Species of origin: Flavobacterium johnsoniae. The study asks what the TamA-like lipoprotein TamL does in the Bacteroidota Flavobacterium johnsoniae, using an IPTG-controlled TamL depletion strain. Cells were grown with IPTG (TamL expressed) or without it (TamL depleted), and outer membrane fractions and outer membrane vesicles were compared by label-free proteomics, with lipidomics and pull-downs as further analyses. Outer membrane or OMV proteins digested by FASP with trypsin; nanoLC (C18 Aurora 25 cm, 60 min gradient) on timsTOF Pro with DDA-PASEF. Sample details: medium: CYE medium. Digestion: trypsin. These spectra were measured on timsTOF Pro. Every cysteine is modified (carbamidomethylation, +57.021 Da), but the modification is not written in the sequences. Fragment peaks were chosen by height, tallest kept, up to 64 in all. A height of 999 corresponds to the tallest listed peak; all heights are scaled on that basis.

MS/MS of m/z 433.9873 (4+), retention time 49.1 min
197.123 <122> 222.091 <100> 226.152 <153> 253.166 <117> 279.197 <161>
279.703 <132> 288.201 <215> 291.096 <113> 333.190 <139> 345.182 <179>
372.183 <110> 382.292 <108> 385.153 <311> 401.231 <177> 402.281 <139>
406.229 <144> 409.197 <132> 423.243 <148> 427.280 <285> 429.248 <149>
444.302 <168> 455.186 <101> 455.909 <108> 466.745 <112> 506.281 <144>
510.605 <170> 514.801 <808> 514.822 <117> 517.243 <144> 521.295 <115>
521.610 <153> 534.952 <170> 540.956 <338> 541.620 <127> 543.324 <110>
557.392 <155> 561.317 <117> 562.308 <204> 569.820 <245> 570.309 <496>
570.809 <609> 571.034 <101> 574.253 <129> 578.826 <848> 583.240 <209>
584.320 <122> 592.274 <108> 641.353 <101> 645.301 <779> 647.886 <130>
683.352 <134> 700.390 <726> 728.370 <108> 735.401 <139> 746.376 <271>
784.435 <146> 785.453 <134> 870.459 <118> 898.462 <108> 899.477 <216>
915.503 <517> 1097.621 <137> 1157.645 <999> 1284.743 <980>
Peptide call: LGYDKQLNEDLRIR (confidence 0.99)
Mass error: -3.9 ppm; Source protein: Porin (SAMN05444388_101124, A0A1M5FVJ1); Precursor neutral mass: 1731.920 Da
Peaks accounted for:
1284.743	y10
578.826	y9^2
514.801	y8^2
700.390	y11^2
570.809	y9-NH3^2+i
915.503	y7
570.309	y9-NH3^2
427.280	y3-NH3
569.820	y9-H2O^2
288.201	y2
401.231	y6^2
444.302	y3
279.197	y4^2
557.392	y4
521.610	y12^3
784.435	y6-NH3
506.281	y8-NH3^2
466.745	b8^2
898.462	y7-NH3